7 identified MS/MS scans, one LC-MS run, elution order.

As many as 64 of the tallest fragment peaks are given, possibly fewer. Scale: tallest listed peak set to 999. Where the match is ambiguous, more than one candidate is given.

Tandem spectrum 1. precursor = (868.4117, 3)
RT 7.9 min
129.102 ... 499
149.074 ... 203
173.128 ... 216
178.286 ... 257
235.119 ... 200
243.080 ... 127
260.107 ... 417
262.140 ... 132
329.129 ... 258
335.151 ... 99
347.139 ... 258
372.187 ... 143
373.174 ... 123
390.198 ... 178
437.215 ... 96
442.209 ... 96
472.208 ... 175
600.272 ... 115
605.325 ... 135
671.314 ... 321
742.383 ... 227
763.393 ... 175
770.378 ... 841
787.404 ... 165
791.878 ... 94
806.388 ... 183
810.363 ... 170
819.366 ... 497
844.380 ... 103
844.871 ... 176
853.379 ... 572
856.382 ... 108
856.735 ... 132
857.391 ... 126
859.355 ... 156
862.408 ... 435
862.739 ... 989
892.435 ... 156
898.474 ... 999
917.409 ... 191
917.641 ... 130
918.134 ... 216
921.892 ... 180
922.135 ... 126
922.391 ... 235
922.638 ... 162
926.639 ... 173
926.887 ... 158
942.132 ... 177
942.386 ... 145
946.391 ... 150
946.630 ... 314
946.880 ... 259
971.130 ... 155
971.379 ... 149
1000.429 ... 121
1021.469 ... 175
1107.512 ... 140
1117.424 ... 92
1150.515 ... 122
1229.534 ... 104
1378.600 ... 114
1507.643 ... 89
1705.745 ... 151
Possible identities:
- ADRDAAAVKPTENNEEESASKQDK (99%)
Theoretical neutral mass: 2602.2107 Da | Error: +1.0 ppm
Peak labels:
129.102 ... 499 "y1-H2O"
149.074 ... 203 "n/a"
173.128 ... 216 "n/a"
178.286 ... 257 "n/a"
235.119 ... 200 "n/a"
243.080 ... 127 "n/a"
260.107 ... 417 "n/a"
262.140 ... 132 "y2"
329.129 ... 258 "n/a"
335.151 ... 99 "n/a"
347.139 ... 258 "n/a"
372.187 ... 143 "y3-H2O"
373.174 ... 123 "y3-NH3"
390.198 ... 178 "y3"
437.215 ... 96 "n/a"
442.209 ... 96 "n/a"
472.208 ... 175 "n/a"
600.272 ... 115 "b6"
605.325 ... 135 "y5"
671.314 ... 321 "b7"
742.383 ... 227 "a8"
763.393 ... 175 "y7"
770.378 ... 841 "b8"
787.404 ... 165 "n/a"
791.878 ... 94 "b15²⁺"
806.388 ... 183 "y22³⁺"
810.363 ... 170 "n/a"
819.366 ... 497 "n/a"
844.380 ... 103 "y15-H2O²⁺"
844.871 ... 176 "y15-NH3²⁺"
853.379 ... 572 "y15²⁺"
856.382 ... 108 "n/a"
856.735 ... 132 "n/a"
857.391 ... 126 "n/a"
859.355 ... 156 "n/a"
862.408 ... 435 "prec-H2O³⁺"
862.739 ... 989 "prec-NH3³⁺"
892.435 ... 156 "y8"
898.474 ... 999 "b9"
917.409 ... 191 "n/a"
917.641 ... 130 "n/a"
918.134 ... 216 "n/a"
921.892 ... 180 "n/a"
922.135 ... 126 "n/a"
922.391 ... 235 "n/a"
922.638 ... 162 "n/a"
926.639 ... 173 "n/a"
926.887 ... 158 "n/a"
942.132 ... 177 "n/a"
942.386 ... 145 "n/a"
946.391 ... 150 "n/a"
946.630 ... 314 "n/a"
946.880 ... 259 "n/a"
971.130 ... 155 "n/a"
971.379 ... 149 "n/a"
1000.429 ... 121 "n/a"
1021.469 ... 175 "y9"
1107.512 ... 140 "b21²⁺"
1117.424 ... 92 "n/a"
1150.515 ... 122 "y10"
1229.534 ... 104 "n/a"
1378.600 ... 114 "y12"
1507.643 ... 89 "y13"
1705.745 ... 151 "y15"

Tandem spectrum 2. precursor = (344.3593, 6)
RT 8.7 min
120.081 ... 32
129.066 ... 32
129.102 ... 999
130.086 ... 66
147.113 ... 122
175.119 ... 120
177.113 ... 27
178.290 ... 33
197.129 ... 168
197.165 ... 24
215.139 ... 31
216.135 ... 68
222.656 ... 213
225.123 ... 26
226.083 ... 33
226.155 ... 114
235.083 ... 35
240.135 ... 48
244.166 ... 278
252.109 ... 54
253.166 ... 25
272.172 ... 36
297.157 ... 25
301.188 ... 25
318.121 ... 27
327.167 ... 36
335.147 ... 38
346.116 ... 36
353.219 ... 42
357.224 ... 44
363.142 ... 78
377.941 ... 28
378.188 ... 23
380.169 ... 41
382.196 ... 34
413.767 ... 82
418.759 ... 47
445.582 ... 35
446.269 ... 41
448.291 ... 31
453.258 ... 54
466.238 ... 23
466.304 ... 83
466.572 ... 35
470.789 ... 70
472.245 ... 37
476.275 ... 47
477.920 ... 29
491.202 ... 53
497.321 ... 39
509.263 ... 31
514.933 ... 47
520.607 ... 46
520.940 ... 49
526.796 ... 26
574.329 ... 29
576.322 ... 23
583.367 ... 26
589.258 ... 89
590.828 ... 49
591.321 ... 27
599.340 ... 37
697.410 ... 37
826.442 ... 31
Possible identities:
- ELKLENHQENLRGQKPK (90%)
Theoretical neutral mass: 2060.1127 Da | Error: -0.3 ppm
Peak labels:
120.081 ... 32 "n/a"
129.066 ... 32 "n/a"
129.102 ... 999 "y1-H2O"
130.086 ... 66 "y1-NH3"
147.113 ... 122 "y1"
175.119 ... 120 "n/a"
177.113 ... 27 "b3-H2O²⁺"
178.290 ... 33 "n/a"
197.129 ... 168 "n/a"
197.165 ... 24 "n/a"
215.139 ... 31 "a2"
216.135 ... 68 "n/a"
222.656 ... 213 "n/a"
225.123 ... 26 "b2-H2O"
226.083 ... 33 "n/a"
226.155 ... 114 "y2-H2O"
235.083 ... 35 "n/a"
240.135 ... 48 "n/a"
244.166 ... 278 "y2"
252.109 ... 54 "n/a"
253.166 ... 25 "n/a"
272.172 ... 36 "n/a"
297.157 ... 25 "n/a"
301.188 ... 25 "n/a"
318.121 ... 27 "n/a"
327.167 ... 36 "n/a"
335.147 ... 38 "n/a"
346.116 ... 36 "n/a"
353.219 ... 42 "b3-H2O"
357.224 ... 44 "y6²⁺"
363.142 ... 78 "n/a"
377.941 ... 28 "n/a"
378.188 ... 23 "n/a"
380.169 ... 41 "internal NHQ"
382.196 ... 34 "n/a"
413.767 ... 82 "y7²⁺"
418.759 ... 47 "n/a"
445.582 ... 35 "y11³⁺"
446.269 ... 41 "n/a"
448.291 ... 31 "n/a"
453.258 ... 54 "n/a"
466.238 ... 23 "n/a"
466.304 ... 83 "b4-H2O"
466.572 ... 35 "n/a"
470.789 ... 70 "y8²⁺"
472.245 ... 37 "n/a"
476.275 ... 47 "n/a"
477.920 ... 29 "n/a"
491.202 ... 53 "n/a"
497.321 ... 39 "n/a"
509.263 ... 31 "n/a"
514.933 ... 47 "n/a"
520.607 ... 46 "n/a"
520.940 ... 49 "n/a"
526.796 ... 26 "y9-NH3²⁺"
574.329 ... 29 "n/a"
576.322 ... 23 "n/a"
583.367 ... 26 "n/a"
589.258 ... 89 "n/a"
590.828 ... 49 "y10-NH3²⁺"
591.321 ... 27 "n/a"
599.340 ... 37 "y10²⁺"
697.410 ... 37 "n/a"
826.442 ... 31 "n/a"

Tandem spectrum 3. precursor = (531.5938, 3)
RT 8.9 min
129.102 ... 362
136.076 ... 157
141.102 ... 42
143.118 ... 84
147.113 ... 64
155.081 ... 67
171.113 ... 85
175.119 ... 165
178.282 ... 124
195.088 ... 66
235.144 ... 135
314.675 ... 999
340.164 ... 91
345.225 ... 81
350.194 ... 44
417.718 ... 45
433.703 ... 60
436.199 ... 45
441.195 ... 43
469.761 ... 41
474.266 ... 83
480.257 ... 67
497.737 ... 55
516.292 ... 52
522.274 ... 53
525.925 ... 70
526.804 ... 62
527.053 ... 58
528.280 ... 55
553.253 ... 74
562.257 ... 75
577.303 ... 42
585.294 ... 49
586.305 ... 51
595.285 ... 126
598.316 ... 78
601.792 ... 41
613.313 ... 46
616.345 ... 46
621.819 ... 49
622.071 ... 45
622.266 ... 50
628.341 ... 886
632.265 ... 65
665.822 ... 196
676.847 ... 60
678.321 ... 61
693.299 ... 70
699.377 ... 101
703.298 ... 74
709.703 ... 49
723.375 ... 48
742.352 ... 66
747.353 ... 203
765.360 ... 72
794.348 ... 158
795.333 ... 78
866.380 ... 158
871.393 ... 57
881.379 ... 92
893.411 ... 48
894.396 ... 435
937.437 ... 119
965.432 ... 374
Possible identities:
- VYSRGDSEAPGEVAR (99%)
Theoretical neutral mass: 1591.7590 Da | Error: +0.3 ppm
Peak labels:
129.102 ... 362 "n/a"
136.076 ... 157 "imm(Y)"
141.102 ... 42 "n/a"
143.118 ... 84 "internal VA-CO"
147.113 ... 64 "n/a"
155.081 ... 67 "internal PG"
171.113 ... 85 "internal VA"
175.119 ... 165 "y1"
178.282 ... 124 "n/a"
195.088 ... 66 "n/a"
235.144 ... 135 "a2"
314.675 ... 999 "y6²⁺"
340.164 ... 91 "n/a"
345.225 ... 81 "y3"
350.194 ... 44 "y7²⁺"
417.718 ... 45 "n/a"
433.703 ... 60 "n/a"
436.199 ... 45 "n/a"
441.195 ... 43 "n/a"
469.761 ... 41 "n/a"
474.266 ... 83 "y4"
480.257 ... 67 "n/a"
497.737 ... 55 "n/a"
516.292 ... 52 "n/a"
522.274 ... 53 "n/a"
525.925 ... 70 "n/a"
526.804 ... 62 "n/a"
527.053 ... 58 "n/a"
528.280 ... 55 "n/a"
553.253 ... 74 "n/a"
562.257 ... 75 "n/a"
577.303 ... 42 "n/a"
585.294 ... 49 "n/a"
586.305 ... 51 "n/a"
595.285 ... 126 "n/a"
598.316 ... 78 "n/a"
601.792 ... 41 "n/a"
613.313 ... 46 "n/a"
616.345 ... 46 "n/a"
621.819 ... 49 "n/a"
622.071 ... 45 "n/a"
622.266 ... 50 "n/a"
628.341 ... 886 "y6"
632.265 ... 65 "n/a"
665.822 ... 196 "y13²⁺"
676.847 ... 60 "n/a"
678.321 ... 61 "b6"
693.299 ... 70 "n/a"
699.377 ... 101 "y7"
703.298 ... 74 "n/a"
709.703 ... 49 "n/a"
723.375 ... 48 "n/a"
742.352 ... 66 "n/a"
747.353 ... 203 "y14²⁺"
765.360 ... 72 "b7"
794.348 ... 158 "n/a"
795.333 ... 78 "n/a"
866.380 ... 158 "n/a"
871.393 ... 57 "n/a"
881.379 ... 92 "n/a"
893.411 ... 48 "n/a"
894.396 ... 435 "b8"
937.437 ... 119 "a9"
965.432 ... 374 "b9"
Probably co-isolated: NIRDNEEKDSAFR, charge 3, m/z 531.92; its peaks: 480.257 y4 | 595.285 y5 | 723.375 y6 | 742.352 b6 | 871.393 b7

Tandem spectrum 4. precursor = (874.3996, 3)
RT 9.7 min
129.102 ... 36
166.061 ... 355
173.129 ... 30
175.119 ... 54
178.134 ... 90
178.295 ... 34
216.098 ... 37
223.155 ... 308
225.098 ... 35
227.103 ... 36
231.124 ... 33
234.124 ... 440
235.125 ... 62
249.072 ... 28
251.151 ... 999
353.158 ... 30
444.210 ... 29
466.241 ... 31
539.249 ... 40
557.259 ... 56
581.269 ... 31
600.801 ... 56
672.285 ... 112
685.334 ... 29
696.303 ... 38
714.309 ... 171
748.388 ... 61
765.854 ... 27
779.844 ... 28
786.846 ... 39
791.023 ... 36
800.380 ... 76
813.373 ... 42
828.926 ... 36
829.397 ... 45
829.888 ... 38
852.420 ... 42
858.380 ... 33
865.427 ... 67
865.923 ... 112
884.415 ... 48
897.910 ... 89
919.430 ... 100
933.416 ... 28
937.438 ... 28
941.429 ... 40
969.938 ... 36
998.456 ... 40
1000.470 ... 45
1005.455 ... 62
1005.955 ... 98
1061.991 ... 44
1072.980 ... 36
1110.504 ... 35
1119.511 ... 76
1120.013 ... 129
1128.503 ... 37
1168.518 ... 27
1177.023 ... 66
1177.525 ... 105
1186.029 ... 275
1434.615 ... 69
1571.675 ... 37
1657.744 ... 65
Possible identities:
- LHPESKDDKHGSYENAVHSGALDD (90%)
Theoretical neutral mass: 2620.1790 Da | Error: -0.8 ppm
Peak labels:
129.102 ... 36 "n/a"
166.061 ... 355 "n/a"
173.129 ... 30 "n/a"
175.119 ... 54 "n/a"
178.134 ... 90 "n/a"
178.295 ... 34 "n/a"
216.098 ... 37 "internal SGA"
223.155 ... 308 "a2"
225.098 ... 35 "internal HS"
227.103 ... 36 "internal PE"
231.124 ... 33 "n/a"
234.124 ... 440 "n/a"
235.125 ... 62 "n/a"
249.072 ... 28 "y2"
251.151 ... 999 "b2"
353.158 ... 30 "internal HSGA"
444.210 ... 29 "n/a"
466.241 ... 31 "n/a"
539.249 ... 40 "n/a"
557.259 ... 56 "internal PESKD"
581.269 ... 31 "n/a"
600.801 ... 56 "n/a"
672.285 ... 112 "internal PESKDD"
685.334 ... 29 "n/a"
696.303 ... 38 "n/a"
714.309 ... 171 "y7"
748.388 ... 61 "n/a"
765.854 ... 27 "n/a"
779.844 ... 28 "n/a"
786.846 ... 39 "n/a"
791.023 ... 36 "y22³⁺"
800.380 ... 76 "n/a"
813.373 ... 42 "y8"
828.926 ... 36 "n/a"
829.397 ... 45 "n/a"
829.888 ... 38 "n/a"
852.420 ... 42 "n/a"
858.380 ... 33 "n/a"
865.427 ... 67 "n/a"
865.923 ... 112 "n/a"
884.415 ... 48 "y9"
897.910 ... 89 "n/a"
919.430 ... 100 "n/a"
933.416 ... 28 "n/a"
937.438 ... 28 "n/a"
941.429 ... 40 "n/a"
969.938 ... 36 "n/a"
998.456 ... 40 "y10"
1000.470 ... 45 "n/a"
1005.455 ... 62 "n/a"
1005.955 ... 98 "n/a"
1061.991 ... 44 "n/a"
1072.980 ... 36 "y20²⁺"
1110.504 ... 35 "n/a"
1119.511 ... 76 "n/a"
1120.013 ... 129 "n/a"
1128.503 ... 37 "y21-H2O²⁺"
1168.518 ... 27 "n/a"
1177.023 ... 66 "y22-H2O²⁺"
1177.525 ... 105 "y22-NH3²⁺"
1186.029 ... 275 "y22²⁺"
1434.615 ... 69 "y14"
1571.675 ... 37 "y15"
1657.744 ... 65 "n/a"

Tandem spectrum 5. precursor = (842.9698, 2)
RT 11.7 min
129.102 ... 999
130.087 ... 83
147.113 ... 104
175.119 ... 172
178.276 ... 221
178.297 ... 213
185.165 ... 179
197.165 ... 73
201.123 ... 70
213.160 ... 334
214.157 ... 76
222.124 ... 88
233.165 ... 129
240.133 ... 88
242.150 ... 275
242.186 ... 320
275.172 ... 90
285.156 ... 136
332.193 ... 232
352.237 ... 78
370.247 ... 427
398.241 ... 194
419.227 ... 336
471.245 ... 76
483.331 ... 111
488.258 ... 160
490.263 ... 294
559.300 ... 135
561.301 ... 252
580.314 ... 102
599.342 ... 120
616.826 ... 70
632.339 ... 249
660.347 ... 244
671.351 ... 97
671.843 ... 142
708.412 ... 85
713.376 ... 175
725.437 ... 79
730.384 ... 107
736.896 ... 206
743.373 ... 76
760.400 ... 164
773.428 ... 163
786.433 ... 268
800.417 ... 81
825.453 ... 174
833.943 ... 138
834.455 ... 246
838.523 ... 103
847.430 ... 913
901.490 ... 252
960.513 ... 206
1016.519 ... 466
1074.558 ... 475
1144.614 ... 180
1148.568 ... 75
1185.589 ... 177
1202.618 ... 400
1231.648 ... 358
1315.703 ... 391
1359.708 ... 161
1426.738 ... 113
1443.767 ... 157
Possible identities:
- IKQLQNISQAAASGGAK (99%)
Theoretical neutral mass: 1683.9268 Da | Error: -1.0 ppm
Peak labels:
129.102 ... 999 "y1-H2O"
130.087 ... 83 "y1-NH3"
147.113 ... 104 "y1"
175.119 ... 172 "n/a"
178.276 ... 221 "n/a"
178.297 ... 213 "n/a"
185.165 ... 179 "n/a"
197.165 ... 73 "n/a"
201.123 ... 70 "y2-NH3"
213.160 ... 334 "n/a"
214.157 ... 76 "internal QL-CO"
222.124 ... 88 "n/a"
233.165 ... 129 "n/a"
240.133 ... 88 "n/a"
242.150 ... 275 "internal QL"
242.186 ... 320 "b2"
275.172 ... 90 "y3"
285.156 ... 136 "n/a"
332.193 ... 232 "y4"
352.237 ... 78 "b3-H2O"
370.247 ... 427 "b3"
398.241 ... 194 "n/a"
419.227 ... 336 "y5"
471.245 ... 76 "n/a"
483.331 ... 111 "b4"
488.258 ... 160 "n/a"
490.263 ... 294 "y6"
559.300 ... 135 "n/a"
561.301 ... 252 "y7"
580.314 ... 102 "n/a"
599.342 ... 120 "n/a"
616.826 ... 70 "n/a"
632.339 ... 249 "y8"
660.347 ... 244 "n/a"
671.351 ... 97 "n/a"
671.843 ... 142 "n/a"
708.412 ... 85 "b6-NH3"
713.376 ... 175 "y15-H2O²⁺"
725.437 ... 79 "b6"
730.384 ... 107 "n/a"
736.896 ... 206 "n/a"
743.373 ... 76 "y9-NH3"
760.400 ... 164 "y9"
773.428 ... 163 "n/a"
786.433 ... 268 "y16²⁺"
800.417 ... 81 "n/a"
825.453 ... 174 "n/a"
833.943 ... 138 "n/a"
834.455 ... 246 "prec-NH3²⁺"
838.523 ... 103 "b7"
847.430 ... 913 "y10"
901.490 ... 252 "n/a"
960.513 ... 206 "y11"
1016.519 ... 466 "n/a"
1074.558 ... 475 "y12"
1144.614 ... 180 "n/a"
1148.568 ... 75 "n/a"
1185.589 ... 177 "y13-NH3"
1202.618 ... 400 "y13"
1231.648 ... 358 "n/a"
1315.703 ... 391 "y14"
1359.708 ... 161 "n/a"
1426.738 ... 113 "y15-NH3"
1443.767 ... 157 "y15"

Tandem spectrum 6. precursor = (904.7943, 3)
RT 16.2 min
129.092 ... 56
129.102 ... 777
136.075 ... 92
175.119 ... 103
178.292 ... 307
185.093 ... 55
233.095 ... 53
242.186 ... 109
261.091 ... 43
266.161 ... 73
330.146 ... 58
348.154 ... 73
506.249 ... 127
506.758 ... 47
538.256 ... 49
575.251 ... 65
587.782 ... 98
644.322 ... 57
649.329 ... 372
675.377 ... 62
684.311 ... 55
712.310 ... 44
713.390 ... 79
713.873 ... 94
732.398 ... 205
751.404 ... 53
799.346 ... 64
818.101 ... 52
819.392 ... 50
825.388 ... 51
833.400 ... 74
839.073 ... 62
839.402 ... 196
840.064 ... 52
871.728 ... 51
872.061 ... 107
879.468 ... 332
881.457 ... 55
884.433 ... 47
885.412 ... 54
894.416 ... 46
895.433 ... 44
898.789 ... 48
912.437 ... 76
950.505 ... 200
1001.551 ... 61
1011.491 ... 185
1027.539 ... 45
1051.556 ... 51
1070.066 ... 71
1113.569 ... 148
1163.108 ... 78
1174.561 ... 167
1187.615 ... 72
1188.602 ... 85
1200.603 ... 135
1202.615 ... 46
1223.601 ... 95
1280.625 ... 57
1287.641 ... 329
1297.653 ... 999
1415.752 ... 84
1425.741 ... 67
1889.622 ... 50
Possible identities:
- MEKGEHSIVYLKPSYAFGSVGKER (99%)
Theoretical neutral mass: 2711.3741 Da | Error: -4.8 ppm
Peak labels:
129.092 ... 56 "n/a"
129.102 ... 777 "n/a"
136.075 ... 92 "imm(Y)"
175.119 ... 103 "y1"
178.292 ... 307 "n/a"
185.093 ... 55 "internal PS"
233.095 ... 53 "a2"
242.186 ... 109 "internal LK"
261.091 ... 43 "b2"
266.161 ... 73 "n/a"
330.146 ... 58 "internal PSY-H2O"
348.154 ... 73 "internal PSY"
506.249 ... 127 "b9²⁺"
506.758 ... 47 "n/a"
538.256 ... 49 "n/a"
575.251 ... 65 "b5"
587.782 ... 98 "b10²⁺"
644.322 ... 57 "b11²⁺"
649.329 ... 372 "y12²⁺"
675.377 ... 62 "y6"
684.311 ... 55 "a6"
712.310 ... 44 "b6"
713.390 ... 79 "n/a"
713.873 ... 94 "n/a"
732.398 ... 205 "y7"
751.404 ... 53 "n/a"
799.346 ... 64 "b7"
818.101 ... 52 "y22³⁺"
819.392 ... 50 "n/a"
825.388 ... 51 "n/a"
833.400 ... 74 "n/a"
839.073 ... 62 "n/a"
839.402 ... 196 "n/a"
840.064 ... 52 "n/a"
871.728 ... 51 "n/a"
872.061 ... 107 "n/a"
879.468 ... 332 "y8"
881.457 ... 55 "n/a"
884.433 ... 47 "n/a"
885.412 ... 54 "n/a"
894.416 ... 46 "b8-H2O"
895.433 ... 44 "n/a"
898.789 ... 48 "prec-H2O³⁺"
912.437 ... 76 "n/a"
950.505 ... 200 "y9"
1001.551 ... 61 "n/a"
1011.491 ... 185 "b9"
1027.539 ... 45 "n/a"
1051.556 ... 51 "n/a"
1070.066 ... 71 "n/a"
1113.569 ... 148 "y10"
1163.108 ... 78 "n/a"
1174.561 ... 167 "b10"
1187.615 ... 72 "n/a"
1188.602 ... 85 "n/a"
1200.603 ... 135 "y11"
1202.615 ... 46 "n/a"
1223.601 ... 95 "n/a"
1280.625 ... 57 "y12-NH3"
1287.641 ... 329 "b11"
1297.653 ... 999 "y12"
1415.752 ... 84 "b12"
1425.741 ... 67 "y13"
1889.622 ... 50 "n/a"

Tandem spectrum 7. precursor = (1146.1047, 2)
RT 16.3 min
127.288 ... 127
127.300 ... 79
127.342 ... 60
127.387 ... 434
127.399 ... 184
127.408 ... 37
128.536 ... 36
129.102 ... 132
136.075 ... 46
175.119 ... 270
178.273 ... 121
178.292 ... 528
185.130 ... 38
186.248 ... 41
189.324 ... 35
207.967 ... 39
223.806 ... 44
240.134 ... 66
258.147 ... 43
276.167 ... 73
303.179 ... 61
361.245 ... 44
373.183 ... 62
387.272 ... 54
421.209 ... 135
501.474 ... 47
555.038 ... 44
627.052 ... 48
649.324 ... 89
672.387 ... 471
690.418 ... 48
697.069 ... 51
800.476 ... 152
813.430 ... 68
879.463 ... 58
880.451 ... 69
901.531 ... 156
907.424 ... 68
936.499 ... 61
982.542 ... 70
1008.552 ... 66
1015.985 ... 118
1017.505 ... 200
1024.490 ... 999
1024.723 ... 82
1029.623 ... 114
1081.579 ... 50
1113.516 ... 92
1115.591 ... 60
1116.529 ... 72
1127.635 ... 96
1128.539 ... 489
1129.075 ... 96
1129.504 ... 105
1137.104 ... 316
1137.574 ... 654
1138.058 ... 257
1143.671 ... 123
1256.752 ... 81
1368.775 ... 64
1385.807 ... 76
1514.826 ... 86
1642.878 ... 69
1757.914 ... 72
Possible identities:
- EKYIDQEELNKTKPIWTR (99%)
Theoretical neutral mass: 2290.1957 Da | Error: -0.4 ppm
Peak labels:
127.288 ... 127 "n/a"
127.300 ... 79 "n/a"
127.342 ... 60 "n/a"
127.387 ... 434 "n/a"
127.399 ... 184 "n/a"
127.408 ... 37 "n/a"
128.536 ... 36 "n/a"
129.102 ... 132 "n/a"
136.075 ... 46 "imm(Y)"
175.119 ... 270 "y1"
178.273 ... 121 "n/a"
178.292 ... 528 "n/a"
185.130 ... 38 "n/a"
186.248 ... 41 "n/a"
189.324 ... 35 "n/a"
207.967 ... 39 "n/a"
223.806 ... 44 "n/a"
240.134 ... 66 "b2-H2O"
258.147 ... 43 "b2"
276.167 ... 73 "y2"
303.179 ... 61 "n/a"
361.245 ... 44 "n/a"
373.183 ... 62 "n/a"
387.272 ... 54 "n/a"
421.209 ... 135 "b3"
501.474 ... 47 "n/a"
555.038 ... 44 "n/a"
627.052 ... 48 "n/a"
649.324 ... 89 "b5"
672.387 ... 471 "y5"
690.418 ... 48 "n/a"
697.069 ... 51 "n/a"
800.476 ... 152 "y6"
813.430 ... 68 "y13-NH3²⁺"
879.463 ... 58 "y14²⁺"
880.451 ... 69 "n/a"
901.531 ... 156 "y7"
907.424 ... 68 "n/a"
936.499 ... 61 "n/a"
982.542 ... 70 "n/a"
1008.552 ... 66 "n/a"
1015.985 ... 118 "n/a"
1017.505 ... 200 "n/a"
1024.490 ... 999 "n/a"
1024.723 ... 82 "n/a"
1029.623 ... 114 "y8"
1081.579 ... 50 "y17²⁺"
1113.516 ... 92 "n/a"
1115.591 ... 60 "n/a"
1116.529 ... 72 "n/a"
1127.635 ... 96 "n/a"
1128.539 ... 489 "n/a"
1129.075 ... 96 "n/a"
1129.504 ... 105 "n/a"
1137.104 ... 316 "prec-H2O²⁺"
1137.574 ... 654 "prec-NH3²⁺"
1138.058 ... 257 "n/a"
1143.671 ... 123 "y9"
1256.752 ... 81 "y10"
1368.775 ... 64 "y11-NH3"
1385.807 ... 76 "y11"
1514.826 ... 86 "y12"
1642.878 ... 69 "y13"
1757.914 ... 72 "y14"

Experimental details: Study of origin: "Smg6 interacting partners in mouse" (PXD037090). Organism: Mus musculus. The sample: material: chromatoid body from testis; genotype: control (Smg6 floxed, Ngn3-Cre negative); extract: DDX4 immunoprecipitation (chromatoid body isolation). Protease: trypsin. Instrument: LTQ Orbitrap Elite (fragmentation by HCD).